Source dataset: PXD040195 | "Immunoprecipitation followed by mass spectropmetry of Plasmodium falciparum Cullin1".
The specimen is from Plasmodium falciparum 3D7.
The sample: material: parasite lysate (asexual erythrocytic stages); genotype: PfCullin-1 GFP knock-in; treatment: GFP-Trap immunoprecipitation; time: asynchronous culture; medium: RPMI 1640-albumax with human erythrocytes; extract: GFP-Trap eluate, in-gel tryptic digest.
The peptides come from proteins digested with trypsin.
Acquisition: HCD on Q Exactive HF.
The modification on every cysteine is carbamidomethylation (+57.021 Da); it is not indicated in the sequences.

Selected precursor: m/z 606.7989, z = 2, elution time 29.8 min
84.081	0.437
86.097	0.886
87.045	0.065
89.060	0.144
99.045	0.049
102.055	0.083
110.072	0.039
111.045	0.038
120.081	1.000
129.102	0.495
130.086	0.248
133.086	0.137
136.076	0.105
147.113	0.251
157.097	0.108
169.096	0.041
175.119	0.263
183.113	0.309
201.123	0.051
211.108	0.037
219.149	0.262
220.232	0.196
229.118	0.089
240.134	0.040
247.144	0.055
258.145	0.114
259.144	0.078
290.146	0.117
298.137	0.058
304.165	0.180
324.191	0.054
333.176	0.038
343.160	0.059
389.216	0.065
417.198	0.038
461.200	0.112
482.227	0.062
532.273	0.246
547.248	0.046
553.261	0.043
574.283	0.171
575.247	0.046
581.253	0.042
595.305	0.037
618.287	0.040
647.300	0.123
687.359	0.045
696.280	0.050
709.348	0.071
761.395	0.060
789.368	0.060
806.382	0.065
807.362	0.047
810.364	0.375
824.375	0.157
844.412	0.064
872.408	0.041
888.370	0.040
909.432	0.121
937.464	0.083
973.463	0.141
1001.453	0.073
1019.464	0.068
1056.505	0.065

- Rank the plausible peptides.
  GVFVYDIEDR
Assignment confidence: almost certain
Also possible: none close

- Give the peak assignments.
  y1 at 175.119; y2 at 290.146; y4 at 532.273; y5 at 647.300; y6 at 810.364; y7 at 909.432; y8 at 1056.505; b2 at 157.097; b3 at 304.165; a2 at 129.102; int. DI-CO at 201.123; int. VF-CO at 219.149; int. DI at 229.118; int. VF at 247.144; Imm-L/I at 86.097; Imm-E at 102.055; Imm-F at 120.081; Imm-Y at 136.076

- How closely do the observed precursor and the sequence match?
  From the calculated m/z, 606.7984, an error of +0.8 ppm follows.